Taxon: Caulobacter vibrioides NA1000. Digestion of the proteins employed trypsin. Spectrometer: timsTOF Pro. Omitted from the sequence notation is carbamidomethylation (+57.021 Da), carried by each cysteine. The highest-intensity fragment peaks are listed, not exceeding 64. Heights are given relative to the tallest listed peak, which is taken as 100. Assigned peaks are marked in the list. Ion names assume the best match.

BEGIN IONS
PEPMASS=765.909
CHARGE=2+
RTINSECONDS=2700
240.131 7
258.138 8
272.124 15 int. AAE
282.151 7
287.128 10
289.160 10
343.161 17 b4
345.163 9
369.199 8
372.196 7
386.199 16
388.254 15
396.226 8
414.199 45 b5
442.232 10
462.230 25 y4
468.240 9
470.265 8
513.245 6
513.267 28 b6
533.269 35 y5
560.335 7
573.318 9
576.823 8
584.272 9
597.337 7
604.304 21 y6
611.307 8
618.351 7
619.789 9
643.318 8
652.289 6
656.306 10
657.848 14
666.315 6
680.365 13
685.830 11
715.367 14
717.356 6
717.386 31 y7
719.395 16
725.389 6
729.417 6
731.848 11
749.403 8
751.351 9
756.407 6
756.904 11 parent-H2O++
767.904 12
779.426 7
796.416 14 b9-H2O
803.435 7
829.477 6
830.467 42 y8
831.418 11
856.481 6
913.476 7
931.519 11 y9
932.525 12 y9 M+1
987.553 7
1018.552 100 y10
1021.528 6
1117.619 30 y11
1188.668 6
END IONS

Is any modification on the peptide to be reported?
The answer is no.

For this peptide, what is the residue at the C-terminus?
Arginine (R)

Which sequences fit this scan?
- AAAEAVSTLLAAASER	0.99